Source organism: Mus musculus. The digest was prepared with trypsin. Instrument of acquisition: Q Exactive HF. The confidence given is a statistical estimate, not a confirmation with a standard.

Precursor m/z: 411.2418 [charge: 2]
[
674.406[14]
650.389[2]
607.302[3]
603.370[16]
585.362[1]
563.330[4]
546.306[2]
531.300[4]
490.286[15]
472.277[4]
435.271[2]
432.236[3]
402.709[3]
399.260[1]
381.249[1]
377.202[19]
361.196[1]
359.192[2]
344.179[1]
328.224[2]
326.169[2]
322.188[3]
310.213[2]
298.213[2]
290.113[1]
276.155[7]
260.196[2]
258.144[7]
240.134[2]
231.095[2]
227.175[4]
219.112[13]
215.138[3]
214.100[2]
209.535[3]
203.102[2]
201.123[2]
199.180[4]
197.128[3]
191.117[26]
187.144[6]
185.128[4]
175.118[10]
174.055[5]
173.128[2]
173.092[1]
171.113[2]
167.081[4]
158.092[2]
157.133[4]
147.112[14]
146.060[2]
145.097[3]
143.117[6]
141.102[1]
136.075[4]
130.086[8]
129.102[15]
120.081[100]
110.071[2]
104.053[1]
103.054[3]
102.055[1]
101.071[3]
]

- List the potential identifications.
  FAILTEK
Match probability: 99%

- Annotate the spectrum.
  imm. F at 120.081 | a2 at 191.117 | y3 at 377.202 | y5 at 603.370 | y4 at 490.286 | y1-H2O at 129.102 | y1 at 147.112 | y6 at 674.406 | b2 at 219.112 | y1-NH3 at 130.086 | y2 at 276.155 | y2-H2O at 258.144 | int. LT-CO at 187.144 | int. IL at 227.175 | int. IL-CO at 199.180 | int. AI at 185.128 | int. AI-CO at 157.133 | y4-H2O at 472.277 | int. LT at 215.138 | int. LT-H2O at 197.128 | int. TE at 231.095 | int. LTE-H2O at 326.169 | int. ILT at 328.224 | y3-H2O at 359.192 | int. TE-CO at 203.102 | int. ILT-H2O at 310.213 | int. AIL at 298.213 | y5-H2O at 585.362 | imm. E at 102.055 | int. LTE at 344.179 | int. AILT at 399.260

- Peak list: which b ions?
  b2.